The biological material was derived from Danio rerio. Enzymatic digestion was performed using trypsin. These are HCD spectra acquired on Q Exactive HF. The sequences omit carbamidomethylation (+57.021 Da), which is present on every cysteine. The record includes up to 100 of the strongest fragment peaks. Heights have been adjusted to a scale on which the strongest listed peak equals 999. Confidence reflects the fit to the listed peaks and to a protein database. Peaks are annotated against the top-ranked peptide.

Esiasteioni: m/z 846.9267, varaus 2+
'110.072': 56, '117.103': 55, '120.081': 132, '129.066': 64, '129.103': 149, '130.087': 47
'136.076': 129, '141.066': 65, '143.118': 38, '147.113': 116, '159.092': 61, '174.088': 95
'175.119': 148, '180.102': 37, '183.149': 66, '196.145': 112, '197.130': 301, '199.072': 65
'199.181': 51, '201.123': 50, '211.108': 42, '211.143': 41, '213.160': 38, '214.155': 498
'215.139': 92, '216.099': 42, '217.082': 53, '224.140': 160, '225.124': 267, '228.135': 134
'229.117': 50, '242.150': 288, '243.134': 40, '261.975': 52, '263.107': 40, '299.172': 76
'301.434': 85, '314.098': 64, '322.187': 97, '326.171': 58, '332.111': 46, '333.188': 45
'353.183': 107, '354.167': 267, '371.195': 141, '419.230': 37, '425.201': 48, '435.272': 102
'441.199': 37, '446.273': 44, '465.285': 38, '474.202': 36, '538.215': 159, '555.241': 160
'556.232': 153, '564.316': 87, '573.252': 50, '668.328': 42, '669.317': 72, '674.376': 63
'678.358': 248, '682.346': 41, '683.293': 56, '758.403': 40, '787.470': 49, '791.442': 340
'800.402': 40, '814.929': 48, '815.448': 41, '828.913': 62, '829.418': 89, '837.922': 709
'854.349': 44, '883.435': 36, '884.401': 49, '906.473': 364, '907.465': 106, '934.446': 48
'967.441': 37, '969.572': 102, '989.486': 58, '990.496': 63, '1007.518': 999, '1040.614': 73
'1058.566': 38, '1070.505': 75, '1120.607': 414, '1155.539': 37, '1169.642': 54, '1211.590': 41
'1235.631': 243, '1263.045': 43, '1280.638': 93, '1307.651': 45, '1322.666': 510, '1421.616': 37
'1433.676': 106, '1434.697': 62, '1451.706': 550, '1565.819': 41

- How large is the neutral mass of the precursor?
  It comes to 1691.839 Da, via (m/z − 1.00728) × 2.

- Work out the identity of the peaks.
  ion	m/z
y1	175.119
y2	322.187
y3	435.272
y4	564.316
y5	678.358
y6	791.442
y7	906.473
y8	1007.518
y9	1120.607
y10	1235.631
y11	1322.666
y12	1451.706
b2	242.150
b3	371.195
b5	573.252
y8-17	990.496
b2-18	224.140
b2-17	225.124
b3-18	353.183
b3-17	354.167
b4-17	441.199
b5-18	555.241
b5-17	556.232
b6-18	668.328
b6-17	669.317
b8-18	884.401
a2	214.155
prec-18^2	837.922
internal IT-18	197.130
internal ES-18	199.072
internal DI-28	201.123
internal IT	215.139
internal ES	217.082
internal IN	228.135
internal DI	229.117
internal LE	243.134
internal ESD-18	314.098
internal ESD	332.111
imm. F	120.081

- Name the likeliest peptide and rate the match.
  1. QLESDITDINEIFR - secure, 99%

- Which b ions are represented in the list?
  b2, b3 and b5.

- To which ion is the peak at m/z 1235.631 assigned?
  m/z 1235.631 is identified as y10, representing the last 10 residues (DITDINEIFR), charge 1+.

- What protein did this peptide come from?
  Syntaxin-7 (stx7l, A0AC58I6H3), residues 173 to 186.